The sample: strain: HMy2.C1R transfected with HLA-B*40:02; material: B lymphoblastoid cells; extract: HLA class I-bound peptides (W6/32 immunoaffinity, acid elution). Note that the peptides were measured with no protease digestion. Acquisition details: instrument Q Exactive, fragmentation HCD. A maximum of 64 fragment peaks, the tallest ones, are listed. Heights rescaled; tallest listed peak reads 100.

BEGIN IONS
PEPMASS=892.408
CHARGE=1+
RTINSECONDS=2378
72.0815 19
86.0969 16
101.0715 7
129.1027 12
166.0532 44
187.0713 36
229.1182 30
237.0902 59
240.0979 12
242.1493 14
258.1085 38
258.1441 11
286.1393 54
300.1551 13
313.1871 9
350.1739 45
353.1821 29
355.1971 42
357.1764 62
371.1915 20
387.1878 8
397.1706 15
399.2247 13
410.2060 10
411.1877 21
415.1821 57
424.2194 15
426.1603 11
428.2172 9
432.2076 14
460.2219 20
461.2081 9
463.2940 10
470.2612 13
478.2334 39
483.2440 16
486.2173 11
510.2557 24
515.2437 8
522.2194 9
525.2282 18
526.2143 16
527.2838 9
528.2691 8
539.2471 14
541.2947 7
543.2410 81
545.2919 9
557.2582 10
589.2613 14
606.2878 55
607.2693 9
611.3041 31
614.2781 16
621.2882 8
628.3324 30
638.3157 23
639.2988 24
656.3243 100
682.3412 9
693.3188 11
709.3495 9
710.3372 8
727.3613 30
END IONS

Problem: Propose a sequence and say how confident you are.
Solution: GEVEQIAM[Oxidation]
Chance of being right: 0.99

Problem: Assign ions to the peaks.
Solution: {"72.0815": "Imm-V", "86.0969": "Imm-L/I", "101.0715": "Imm-Q", "166.0532": "y1+", "187.0713": "b2+", "229.1182": "int(EV)", "237.0902": "y2+", "240.0979": "int(EQ-H2O)", "242.1493": "int(QI)", "258.1085": "int(EQ)", "258.1441": "a3+", "286.1393": "b3+", "313.1871": "int(QIA)", "350.1739": "y3+", "353.1821": "int(EQI-H2O)", "357.1764": "int(VEQ)", "371.1915": "int(EQI)", "387.1878": "a4+", "397.1706": "b4-H2O+", "415.1821": "b4+", "460.2219": "y4-H2O+", "461.2081": "y4-NH3+", "470.2612": "int(VEQI)", "478.2334": "y4+", "486.2173": "int(EVEQ)", "515.2437": "a5+", "525.2282": "b5-H2O+", "526.2143": "b5-NH3+", "543.2410": "b5+", "589.2613": "y5-H2O+", "607.2693": "y5+", "628.3324": "a6+", "638.3157": "b6-H2O+", "639.2988": "b6-NH3+", "656.3243": "b6+", "709.3495": "b7-H2O+", "710.3372": "b7-NH3+", "727.3613": "b7+"}

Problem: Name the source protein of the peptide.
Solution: Structural maintenance of chromosomes protein 4 (SMC4, Q9NTJ3), residues 230 to 237.

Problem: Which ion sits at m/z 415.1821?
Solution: The peak at m/z 415.1821 belongs to b4+, i.e. the first 4 residues (GEVE), charge 1+.

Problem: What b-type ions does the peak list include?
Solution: b2, b3, b4, b5, b6 and b7.